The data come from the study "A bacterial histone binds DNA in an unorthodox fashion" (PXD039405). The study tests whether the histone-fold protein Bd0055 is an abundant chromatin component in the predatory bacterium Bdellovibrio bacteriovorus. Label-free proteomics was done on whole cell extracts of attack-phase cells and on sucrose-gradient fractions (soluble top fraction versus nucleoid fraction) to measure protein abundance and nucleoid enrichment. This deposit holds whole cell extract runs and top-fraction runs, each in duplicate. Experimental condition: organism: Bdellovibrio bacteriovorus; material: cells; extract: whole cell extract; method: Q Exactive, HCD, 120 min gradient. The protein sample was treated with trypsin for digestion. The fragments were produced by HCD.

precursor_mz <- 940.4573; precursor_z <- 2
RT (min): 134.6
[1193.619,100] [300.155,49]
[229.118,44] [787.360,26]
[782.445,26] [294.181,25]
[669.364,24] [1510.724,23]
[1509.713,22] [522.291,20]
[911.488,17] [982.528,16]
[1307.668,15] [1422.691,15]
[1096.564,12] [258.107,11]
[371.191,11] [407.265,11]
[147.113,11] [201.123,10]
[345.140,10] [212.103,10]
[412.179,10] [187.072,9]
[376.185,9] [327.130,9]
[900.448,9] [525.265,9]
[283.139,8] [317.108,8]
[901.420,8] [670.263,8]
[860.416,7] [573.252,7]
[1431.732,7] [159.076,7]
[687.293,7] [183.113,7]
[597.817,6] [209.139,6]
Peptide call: LDAASDNPNAELFDIFK (prob. 0.99)
Monoisotopic mass: 1878.9000 Da
Share of listed intensity explained: 88%
Cleavages seen: 15 of 16
Species: Bdellovibrio bacteriovorus
Fragment annotation: 147.113 is y1 | 159.076 is int AS | 187.072 is int DA | 201.123 is a2 | 212.103 is int NP | 229.118 is b2 | 258.107 is int DAA | 283.139 is int PNA | 294.181 is y2 | 300.155 is b3 | 317.108 is int SDN | 327.130 is int DNP | 345.140 is int DAAS | 371.191 is b4 | 376.185 is int LFD | 407.265 is y3 | 412.179 is int PNAE | 522.291 is y4 | 525.265 is int PNAEL | 573.252 is b6 | 669.364 is y5 | 670.263 is b7-NH3 | 687.293 is b7 | 782.445 is y6 | 911.488 is y7 | 982.528 is y8 | 1096.564 is y9 | 1193.619 is y10 | 1307.668 is y11 | 1422.691 is y12 | 1509.713 is y13 | 1510.724 is y13 iso1